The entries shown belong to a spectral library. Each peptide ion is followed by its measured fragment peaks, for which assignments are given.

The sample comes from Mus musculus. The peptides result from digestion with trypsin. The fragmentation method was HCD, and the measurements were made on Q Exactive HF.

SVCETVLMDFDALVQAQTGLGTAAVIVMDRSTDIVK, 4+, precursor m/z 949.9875
> Mz=101.071 rel=191 assignment=Imm-Q
> Mz=120.081 rel=205 assignment=Imm-F
> Mz=129.102 rel=158 assignment=y1-H2O
> Mz=130.087 rel=125 assignment=y1-NH3
> Mz=147.113 rel=312 assignment=y1
> Mz=159.113 rel=629 assignment=a2
> Mz=187.108 rel=346 assignment=b2
> Mz=200.103 rel=181 assignment=internal QA
> Mz=228.134 rel=228 assignment=internal VQ
> Mz=246.180 rel=157 assignment=y2
> Mz=290.117 rel=194 assignment=b3
> Mz=316.096 rel=179
> Mz=330.130 rel=133
> Mz=334.101 rel=137
> Mz=359.266 rel=286 assignment=y3
> Mz=378.127 rel=137 assignment=internal DFD
> Mz=415.163 rel=146
> Mz=419.160 rel=185 assignment=b4
> Mz=433.174 rel=121 assignment=internal VCET
> Mz=449.165 rel=204 assignment=internal DFDA
> Mz=484.185 rel=299
> Mz=502.196 rel=346 assignment=b5-H2O
> Mz=520.208 rel=202 assignment=b5
> Mz=562.253 rel=227
> Mz=583.254 rel=383
> Mz=601.267 rel=498 assignment=b6-H2O
> Mz=619.275 rel=284 assignment=b6
> Mz=661.320 rel=187
> Mz=693.290 rel=245
> Mz=714.350 rel=281 assignment=b7-H2O
> Mz=732.358 rel=192 assignment=b7
> Mz=753.073 rel=169
> Mz=756.392 rel=339
> Mz=759.418 rel=158 assignment=y14^2
> Mz=792.359 rel=169
> Mz=809.951 rel=134 assignment=y15^2
> Mz=818.475 rel=201 assignment=y7
> Mz=838.458 rel=610 assignment=y16^2
> Mz=845.393 rel=135 assignment=b8-H2O
> Mz=870.478 rel=123
> Mz=894.999 rel=231 assignment=y17^2
> Mz=905.445 rel=157
> Mz=923.510 rel=999 assignment=y18^2
> Mz=974.035 rel=849 assignment=y19^2
> Mz=1029.554 rel=430 assignment=y20-NH3^2
> Mz=1038.064 rel=676 assignment=y20^2
> Mz=1059.567 rel=126
> Mz=1060.553 rel=158
> Mz=1064.561 rel=285 assignment=y9
> Mz=1065.076 rel=182 assignment=y21-NH3^2
> Mz=1073.584 rel=921 assignment=y21^2
> Mz=1120.589 rel=225
> Mz=1128.624 rel=237 assignment=y22-H2O^2
> Mz=1129.107 rel=693 assignment=y22-NH3^2
> Mz=1137.618 rel=773 assignment=y22^2
> Mz=1159.634 rel=147
> Mz=1160.609 rel=121
> Mz=1163.617 rel=181 assignment=y10
> Mz=1178.641 rel=177 assignment=y23-NH3^2
> Mz=1187.155 rel=523 assignment=y23^2
> Mz=1243.706 rel=123 assignment=y24^2
> Mz=1276.704 rel=203 assignment=y11
> Mz=1311.555 rel=141 assignment=b12
> Mz=1375.764 rel=124 assignment=y12
Estimated probability: 99%

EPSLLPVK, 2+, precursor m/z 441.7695
> Mz=101.072 rel=82
> Mz=102.055 rel=49 assignment=a1
> Mz=104.053 rel=37
> Mz=110.072 rel=224
> Mz=120.081 rel=178
> Mz=129.103 rel=293 assignment=y1-H2O
> Mz=130.086 rel=189 assignment=y1-NH3
> Mz=131.118 rel=402
> Mz=136.076 rel=180
> Mz=143.118 rel=67
> Mz=147.113 rel=353 assignment=y1
> Mz=155.118 rel=39
> Mz=169.134 rel=70
> Mz=171.113 rel=119
> Mz=173.129 rel=219
> Mz=181.097 rel=109
> Mz=183.149 rel=40
> Mz=187.146 rel=34
> Mz=195.149 rel=49
> Mz=197.129 rel=91
> Mz=200.104 rel=40
> Mz=201.123 rel=119
> Mz=208.096 rel=91
> Mz=209.092 rel=166 assignment=b2-H2O
> Mz=211.144 rel=51
> Mz=213.159 rel=24
> Mz=214.156 rel=49
> Mz=216.054 rel=48
> Mz=223.144 rel=56
> Mz=225.123 rel=166
> Mz=226.155 rel=130
> Mz=239.176 rel=38
> Mz=242.150 rel=294
> Mz=244.093 rel=48
> Mz=244.166 rel=999
> Mz=246.181 rel=40 assignment=y2
> Mz=266.125 rel=61
> Mz=284.197 rel=418
> Mz=296.125 rel=60 assignment=b3-H2O
> Mz=299.171 rel=58
> Mz=313.189 rel=80
> Mz=343.234 rel=351 assignment=y3
> Mz=354.189 rel=42
> Mz=357.250 rel=176
> Mz=367.235 rel=53
> Mz=375.749 rel=171
> Mz=381.210 rel=86
> Mz=395.229 rel=108
> Mz=397.283 rel=66
> Mz=409.209 rel=68 assignment=b4-H2O
> Mz=412.254 rel=105
> Mz=426.274 rel=55
> Mz=456.319 rel=184 assignment=y4
> Mz=465.222 rel=84
> Mz=470.337 rel=77
> Mz=512.296 rel=47
> Mz=525.339 rel=69
> Mz=569.406 rel=95 assignment=y5
> Mz=640.440 rel=473
> Mz=656.434 rel=135 assignment=y6
> Mz=682.400 rel=154
> Mz=751.475 rel=172
> Mz=768.502 rel=180
> Mz=795.487 rel=56
Estimated probability: 99%